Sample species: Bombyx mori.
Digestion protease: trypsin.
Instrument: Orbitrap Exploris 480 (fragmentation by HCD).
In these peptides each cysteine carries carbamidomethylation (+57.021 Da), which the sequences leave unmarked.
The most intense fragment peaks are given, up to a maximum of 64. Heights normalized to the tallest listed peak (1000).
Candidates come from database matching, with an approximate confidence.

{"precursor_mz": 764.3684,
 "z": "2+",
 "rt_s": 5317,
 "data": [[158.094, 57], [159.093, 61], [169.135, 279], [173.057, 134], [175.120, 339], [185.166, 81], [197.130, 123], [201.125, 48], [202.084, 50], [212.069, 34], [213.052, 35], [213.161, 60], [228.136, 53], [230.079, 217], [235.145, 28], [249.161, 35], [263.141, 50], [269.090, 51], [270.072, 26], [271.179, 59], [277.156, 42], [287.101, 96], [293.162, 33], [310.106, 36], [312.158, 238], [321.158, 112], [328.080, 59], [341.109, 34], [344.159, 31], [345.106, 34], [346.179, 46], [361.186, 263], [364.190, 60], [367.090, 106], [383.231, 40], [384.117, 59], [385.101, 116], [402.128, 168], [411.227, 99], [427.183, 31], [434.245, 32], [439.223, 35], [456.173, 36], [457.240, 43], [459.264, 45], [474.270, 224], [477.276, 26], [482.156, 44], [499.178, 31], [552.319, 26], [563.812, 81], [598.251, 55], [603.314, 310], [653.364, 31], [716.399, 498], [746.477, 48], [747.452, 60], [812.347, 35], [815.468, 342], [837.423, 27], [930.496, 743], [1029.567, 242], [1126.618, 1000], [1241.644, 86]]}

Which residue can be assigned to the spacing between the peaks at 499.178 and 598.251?
The gap equals 99.073 and corresponds to valine (V), which has a residue mass of 99.068.

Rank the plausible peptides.
GDNDPVDVIEIGER
P(correct): 90%

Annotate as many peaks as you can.
y(1)-NH3	158.094
internal PV-CO	169.135
b(2)	173.057
y(1)	175.120
internal VI-CO	185.166
internal PV	197.130
internal DN-CO	202.084
internal VI	213.161
internal DN	230.079
b(3)-H2O	269.090
b(3)-NH3	270.072
b(3)	287.101
internal DPV	312.158
y(3)-NH3	344.159
internal DND	345.106
y(3)	361.186
b(4)-H2O	384.117
b(4)-NH3	385.101
b(4)	402.128
internal PVDV	411.227
internal DPVD	427.183
y(4)-NH3	457.240
y(4)	474.270
b(5)-NH3	482.156
b(5)	499.178
y(10)++	563.812
b(6)	598.251
y(5)	603.314
y(6)	716.399
b(8)	812.347
y(7)	815.468
y(8)	930.496
y(9)	1029.567
y(10)	1126.618
y(11)	1241.644

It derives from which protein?
Inorganic pyrophosphatase (A0A8R2AGM7), residues 160 to 173 (shared; other genes: 1).

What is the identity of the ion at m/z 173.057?
Peak at m/z 173.057, assigned b(2): the first 2 residues (GD), charge 1+.

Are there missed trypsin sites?
Count: 0.